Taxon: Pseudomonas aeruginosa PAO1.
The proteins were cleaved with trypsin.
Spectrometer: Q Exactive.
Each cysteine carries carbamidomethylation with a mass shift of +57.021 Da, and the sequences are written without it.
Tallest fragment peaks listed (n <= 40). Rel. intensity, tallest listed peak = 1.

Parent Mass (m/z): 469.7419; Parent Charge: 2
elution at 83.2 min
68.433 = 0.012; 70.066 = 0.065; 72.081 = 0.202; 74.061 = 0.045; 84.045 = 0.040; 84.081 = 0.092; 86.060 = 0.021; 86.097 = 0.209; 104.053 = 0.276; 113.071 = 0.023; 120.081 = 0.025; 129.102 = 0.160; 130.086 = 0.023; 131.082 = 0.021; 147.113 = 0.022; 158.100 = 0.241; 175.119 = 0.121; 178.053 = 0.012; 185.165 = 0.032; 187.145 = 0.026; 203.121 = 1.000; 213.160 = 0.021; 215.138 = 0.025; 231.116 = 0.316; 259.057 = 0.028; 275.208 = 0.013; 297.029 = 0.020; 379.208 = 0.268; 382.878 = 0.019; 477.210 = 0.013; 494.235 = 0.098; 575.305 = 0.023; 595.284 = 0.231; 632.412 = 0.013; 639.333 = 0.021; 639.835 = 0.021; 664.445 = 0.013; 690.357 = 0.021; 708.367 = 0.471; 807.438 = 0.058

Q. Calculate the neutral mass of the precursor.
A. The neutral mass is 937.469 Da, from (m/z − 1.00728) × 2.

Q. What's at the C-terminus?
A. It is arginine (R).

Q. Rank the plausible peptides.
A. MVLTDGFR
Chance of being right: 0.99

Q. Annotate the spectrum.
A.
- Imm-V, 72.081
- Imm-T, 74.061
- Imm-L/I, 86.097
- Imm-M, 104.053
- Imm-F, 120.081
- y1, 175.119
- int. VL-CO, 185.165
- int. LT-CO, 187.145
- a2, 203.121
- int. VL, 213.160
- int. LT, 215.138
- b2, 231.116
- y3, 379.208
- y4-NH3, 477.210
- y4, 494.235
- y5, 595.284
- y6-H2O, 690.357
- y6, 708.367
- y7, 807.438